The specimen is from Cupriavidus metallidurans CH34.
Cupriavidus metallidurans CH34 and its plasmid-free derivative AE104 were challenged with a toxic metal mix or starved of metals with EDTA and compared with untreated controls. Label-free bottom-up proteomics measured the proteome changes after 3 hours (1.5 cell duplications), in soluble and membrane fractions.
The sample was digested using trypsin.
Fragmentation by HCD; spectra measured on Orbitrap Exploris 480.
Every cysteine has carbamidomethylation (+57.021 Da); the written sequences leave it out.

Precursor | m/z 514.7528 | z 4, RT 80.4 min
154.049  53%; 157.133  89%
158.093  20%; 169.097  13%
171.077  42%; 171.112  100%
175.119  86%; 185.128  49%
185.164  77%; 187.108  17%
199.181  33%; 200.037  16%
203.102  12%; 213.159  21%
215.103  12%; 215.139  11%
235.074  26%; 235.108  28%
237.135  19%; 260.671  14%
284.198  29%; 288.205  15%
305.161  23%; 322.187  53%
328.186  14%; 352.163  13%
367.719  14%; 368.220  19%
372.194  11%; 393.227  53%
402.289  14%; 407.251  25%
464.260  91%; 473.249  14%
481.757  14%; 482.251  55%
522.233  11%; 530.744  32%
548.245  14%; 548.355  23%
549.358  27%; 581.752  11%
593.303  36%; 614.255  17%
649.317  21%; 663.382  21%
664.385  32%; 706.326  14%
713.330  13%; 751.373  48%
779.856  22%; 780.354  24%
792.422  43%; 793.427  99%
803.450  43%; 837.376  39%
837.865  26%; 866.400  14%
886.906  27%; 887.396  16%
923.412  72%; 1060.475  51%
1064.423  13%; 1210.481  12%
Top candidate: VAIVDFDVHHGN[Deamidated]GTEAAFR (prob. 99%)
Share of listed intensity explained: 57%
Source protein: Deacetylase, histone deacetylase family (Rmet_0733, Q1LQF7)
Residues: 157-175
Organism: Cupriavidus metallidurans
Stretches of unproven order: V1-A2, D7-H9, G13-T14
Peaks accounted for: 157.133 is int. AI-CO, 158.093 is y1-NH3, 171.112 is b2, 175.119 is y1, 185.128 is int. AI, 185.164 is int. IV-CO, 187.108 is int. VD-CO, 213.159 is int. IV, 215.103 is int. VD, 237.135 is int. VH, 284.198 is b3, 305.161 is y2-NH3, 322.187 is y2, 328.186 is int. IVD, 352.163 is int. DVH, 393.227 is y3, 464.260 is y4, 522.233 is y10-NH3^2+, 530.744 is y10^2+, 593.303 is y5, 706.326 is y13^2+, 751.373 is y7, 779.856 is y14^2+, 780.354 is y14^2+ iso1, 837.376 is y15^2+, 866.400 is y8, 886.906 is y16^2+, 923.412 is y9, 1060.475 is y10